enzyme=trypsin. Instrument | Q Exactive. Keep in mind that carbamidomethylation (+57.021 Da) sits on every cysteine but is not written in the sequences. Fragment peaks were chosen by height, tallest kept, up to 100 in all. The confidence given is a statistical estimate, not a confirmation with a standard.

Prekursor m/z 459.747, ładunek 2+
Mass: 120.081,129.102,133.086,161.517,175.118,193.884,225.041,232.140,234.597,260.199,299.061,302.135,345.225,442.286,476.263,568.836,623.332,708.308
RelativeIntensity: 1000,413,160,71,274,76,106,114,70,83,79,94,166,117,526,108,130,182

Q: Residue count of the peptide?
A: Its length is 8 residues.

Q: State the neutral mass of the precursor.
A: With 1.00728 as the proton mass, (m/z − 1.00728) × 2 = 917.479 Da.

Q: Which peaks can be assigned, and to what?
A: {"175.118": "y1 +R", "232.140": "y2 +G", "345.225": "y3 +L", "476.263": "y4 +M", "623.332": "y5 +F", "120.081": "F immonium"}

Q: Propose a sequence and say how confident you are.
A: [-17.0265]-QLAFMLGR
Probability: 99%

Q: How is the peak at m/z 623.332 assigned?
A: m/z 623.332 is identified as y5, representing the last 5 residues (FMLGR), charge 1+.

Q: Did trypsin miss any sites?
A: It has none.